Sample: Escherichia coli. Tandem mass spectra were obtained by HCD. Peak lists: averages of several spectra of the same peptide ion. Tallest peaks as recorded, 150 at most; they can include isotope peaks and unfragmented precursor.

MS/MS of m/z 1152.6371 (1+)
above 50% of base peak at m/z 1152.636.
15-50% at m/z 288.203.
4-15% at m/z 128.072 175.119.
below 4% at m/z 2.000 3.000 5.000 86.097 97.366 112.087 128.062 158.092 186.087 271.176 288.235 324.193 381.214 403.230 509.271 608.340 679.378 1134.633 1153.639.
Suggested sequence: Q[-17.0265]VIGQVAADLR
Probability correct: 99%
Could also be: none
Mods: cyclisation to pyroglutamate on Q1; Share of listed intensity explained: 94%; Cleavages seen: 8 of 10; Protein: Large ribosomal subunit protein uL6 (rplF, P0AG55); Organism: Escherichia coli
Fragment assignments:
* 175.119 = y1
* 288.203 = y2
* 403.230 = y3
* 324.193 = b3
* 381.214 = b4
* 509.271 = b5
* 608.340 = b6
* 679.378 = b7
* 1134.633 = p-H2O
* 1152.636 = p
* 158.092 = GQ-CO internal
* 186.087 = GQ internal
* 86.097 = immonium L/I
* 112.087 = immonium R-NH3
* 1153.639 = p+i